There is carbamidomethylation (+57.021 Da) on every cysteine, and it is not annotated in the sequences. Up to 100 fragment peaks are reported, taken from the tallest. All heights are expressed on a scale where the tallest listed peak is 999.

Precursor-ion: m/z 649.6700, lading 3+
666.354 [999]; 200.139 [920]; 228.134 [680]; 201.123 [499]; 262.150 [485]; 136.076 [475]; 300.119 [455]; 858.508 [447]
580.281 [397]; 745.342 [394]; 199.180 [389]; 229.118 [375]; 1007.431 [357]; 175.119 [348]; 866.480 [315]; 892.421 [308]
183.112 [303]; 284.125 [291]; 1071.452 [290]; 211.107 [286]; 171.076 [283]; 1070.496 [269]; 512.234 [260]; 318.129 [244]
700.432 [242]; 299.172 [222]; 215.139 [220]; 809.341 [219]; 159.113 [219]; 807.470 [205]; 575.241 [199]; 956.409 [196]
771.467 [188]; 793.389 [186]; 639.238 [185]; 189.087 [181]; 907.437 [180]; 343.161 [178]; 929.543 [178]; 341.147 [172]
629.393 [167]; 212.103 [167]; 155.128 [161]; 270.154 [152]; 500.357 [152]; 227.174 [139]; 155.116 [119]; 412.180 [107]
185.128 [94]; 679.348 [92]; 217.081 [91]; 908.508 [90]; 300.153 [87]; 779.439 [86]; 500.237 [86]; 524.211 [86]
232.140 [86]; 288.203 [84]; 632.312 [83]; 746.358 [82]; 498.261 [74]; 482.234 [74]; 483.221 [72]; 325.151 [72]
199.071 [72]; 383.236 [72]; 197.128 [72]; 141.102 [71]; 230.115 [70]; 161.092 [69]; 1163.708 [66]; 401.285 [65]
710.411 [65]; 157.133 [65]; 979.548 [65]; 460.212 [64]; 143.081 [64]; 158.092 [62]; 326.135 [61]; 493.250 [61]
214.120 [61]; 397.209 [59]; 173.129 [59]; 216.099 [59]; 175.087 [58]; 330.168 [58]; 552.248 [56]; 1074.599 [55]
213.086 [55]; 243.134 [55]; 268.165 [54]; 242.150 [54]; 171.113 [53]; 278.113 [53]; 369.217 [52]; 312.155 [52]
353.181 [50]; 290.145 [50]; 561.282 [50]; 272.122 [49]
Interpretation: QTQAASASQGSASAAEVLLR via the M+1 peak
Estimated confidence: 90%
Mods: none
Matched intensity: 22%
Protein: BOS complex subunit NCLN (NCLN, Q969V3)
Residues: 158-177
Organism: Homo sapiens
Residues whose order the peaks leave open: Q1-T2, Q3-A5, S6-S8, Q9-S11
Fragment matches: y1-NH3 = 158.092; y1 = 175.119; b2-H2O = 212.103; b2-NH3 = 213.086; int(GSA) = 216.099; b2 = 230.115; int(AAE) = 272.122; y2 = 288.203; int(AEV) = 300.153; b3-NH3 = 341.147; y3 = 401.285; b4-NH3 = 412.180; b5-H2O = 482.234; b5-NH3 = 483.221; b5 = 500.237; y4 = 500.357; y5 = 629.393; y6 = 700.432; b8 = 745.342; y7 = 771.467; y8 = 858.508; y9 = 929.543; b12-H2O = 1070.496; b12-NH3 = 1071.452

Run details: The specimen is from Homo sapiens. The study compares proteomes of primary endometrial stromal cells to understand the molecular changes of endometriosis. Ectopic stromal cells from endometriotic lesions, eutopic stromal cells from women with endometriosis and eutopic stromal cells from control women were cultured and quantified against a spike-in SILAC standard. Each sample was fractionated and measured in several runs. The sample: material: eutopic endometrial stromal cells; clinical group: control (no endometriosis); method: SILAC spike-in standard, Q Exactive LC-MS/MS. The protease here was trypsin. Fragmentation | HCD.